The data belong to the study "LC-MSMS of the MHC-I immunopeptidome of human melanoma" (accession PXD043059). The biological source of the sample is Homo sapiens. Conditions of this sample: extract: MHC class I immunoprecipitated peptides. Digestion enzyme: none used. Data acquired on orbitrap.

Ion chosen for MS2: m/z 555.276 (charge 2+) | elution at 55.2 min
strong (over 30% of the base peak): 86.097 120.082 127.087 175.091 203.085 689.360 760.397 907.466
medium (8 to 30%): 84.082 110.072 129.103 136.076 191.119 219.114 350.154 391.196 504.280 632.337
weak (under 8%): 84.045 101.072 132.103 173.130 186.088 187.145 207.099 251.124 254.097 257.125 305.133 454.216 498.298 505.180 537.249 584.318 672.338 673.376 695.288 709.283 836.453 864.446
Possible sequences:
- AMFAGQLRES [99%]
PTMs: none | Backbone bonds with an ion: 6 of 9 | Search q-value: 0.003 | From protein: Kelch-like protein 21 (KLHL21, Q9UJP4) | Observed mass: 1108.537 Da
Annotation: 84.05 [imm. E-H2O]; 86.10 [imm. L/I]; 101.07 [imm. Q]; 120.08 [imm. F]; 175.09 [a2]; 186.09 [int GQ]; 191.12 [int FA-CO]; 203.09 [b2]; 219.11 [int FA]; 257.13 [int AGQ]; 350.15 [b3]; 391.20 [y3]; 504.28 [y4]; 632.34 [y5]; 672.34 [y6-NH3]; 689.36 [y6]; 760.40 [y7]; 907.47 [y8]